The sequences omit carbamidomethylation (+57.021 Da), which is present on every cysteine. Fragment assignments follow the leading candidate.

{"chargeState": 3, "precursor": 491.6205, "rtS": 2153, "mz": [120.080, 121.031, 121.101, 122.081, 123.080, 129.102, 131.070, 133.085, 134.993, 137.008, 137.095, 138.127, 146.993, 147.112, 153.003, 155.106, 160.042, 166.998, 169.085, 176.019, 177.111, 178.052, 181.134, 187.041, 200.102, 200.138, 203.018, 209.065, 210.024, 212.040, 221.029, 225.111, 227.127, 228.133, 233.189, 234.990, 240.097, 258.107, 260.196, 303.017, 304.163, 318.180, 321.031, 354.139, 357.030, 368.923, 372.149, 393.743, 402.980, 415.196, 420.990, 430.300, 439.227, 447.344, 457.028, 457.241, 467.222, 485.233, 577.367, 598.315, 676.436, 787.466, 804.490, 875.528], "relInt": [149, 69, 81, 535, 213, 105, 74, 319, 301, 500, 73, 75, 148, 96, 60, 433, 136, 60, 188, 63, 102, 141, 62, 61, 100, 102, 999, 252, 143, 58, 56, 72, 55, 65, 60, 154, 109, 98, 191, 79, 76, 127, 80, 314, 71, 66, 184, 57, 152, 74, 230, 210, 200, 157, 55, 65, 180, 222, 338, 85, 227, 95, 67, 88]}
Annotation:
m/z 147.11: y1
m/z 260.20: y2
m/z 430.30: y4
m/z 577.37: y5
m/z 676.44: y6
m/z 804.49: y7
m/z 875.53: y8
m/z 258.11: b2
m/z 372.15: b3
m/z 485.23: b4
m/z 598.32: b5
m/z 129.10: y1-H2O
m/z 787.47: y7-NH3
m/z 240.10: b2-H2O
m/z 354.14: b3-H2O
m/z 467.22: b4-H2O
m/z 457.24: a4
m/z 304.16: internal VFG
m/z 318.18: internal FGI
m/z 120.08: F immonium
Ranked matches:
* EQNILAQVFGILK	99%
Mods: none | Cleavages seen: 10 of 12 | Stretches of unproven order: E1-Q2, G10-I11

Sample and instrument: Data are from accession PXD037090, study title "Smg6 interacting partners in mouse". The sample was prepared from Mus musculus. Sample details: material: testis lysate; treatment: immunoprecipitation with anti-SMG7. Proteins were digested with trypsin. Run on LTQ Orbitrap Elite, fragmented with HCD.